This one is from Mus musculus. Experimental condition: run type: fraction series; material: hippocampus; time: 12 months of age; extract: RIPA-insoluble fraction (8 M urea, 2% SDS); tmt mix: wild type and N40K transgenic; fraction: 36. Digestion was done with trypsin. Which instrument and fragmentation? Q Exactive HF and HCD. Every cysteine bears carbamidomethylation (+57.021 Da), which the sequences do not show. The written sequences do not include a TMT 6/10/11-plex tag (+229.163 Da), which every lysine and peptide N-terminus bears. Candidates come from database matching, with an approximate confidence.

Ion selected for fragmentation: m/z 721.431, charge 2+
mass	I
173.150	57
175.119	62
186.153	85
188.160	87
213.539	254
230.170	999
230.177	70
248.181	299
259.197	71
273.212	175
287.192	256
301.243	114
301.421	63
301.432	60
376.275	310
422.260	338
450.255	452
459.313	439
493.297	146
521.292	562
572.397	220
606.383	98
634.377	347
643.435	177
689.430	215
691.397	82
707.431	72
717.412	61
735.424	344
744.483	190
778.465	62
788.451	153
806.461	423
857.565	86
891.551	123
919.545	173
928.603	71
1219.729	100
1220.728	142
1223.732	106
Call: GYALTAIM[Oxidation]K [uncertain, 50%] / GYAITALM[Oxidation]K [uncertain, 50%]
These differ only by I and L, which have the same mass.
Peak assignments under the best match: {"230.170": "intact tag", "259.197": "a1", "287.192": "b1", "376.275": "y1", "422.260": "a2", "450.255": "b2", "459.313": "y2-CH4SO", "493.297": "a3", "521.292": "b3", "572.397": "y3-CH4SO", "606.383": "a4", "634.377": "b4", "643.435": "y4-CH4SO", "689.430": "p-CH4SO++", "707.431": "y4", "717.412": "b5-H2O", "735.424": "b5", "744.483": "y5-CH4SO", "778.465": "a6", "788.451": "b6-H2O", "806.461": "b6", "857.565": "y6-CH4SO", "891.551": "a7", "919.545": "b7", "928.603": "y7-CH4SO"}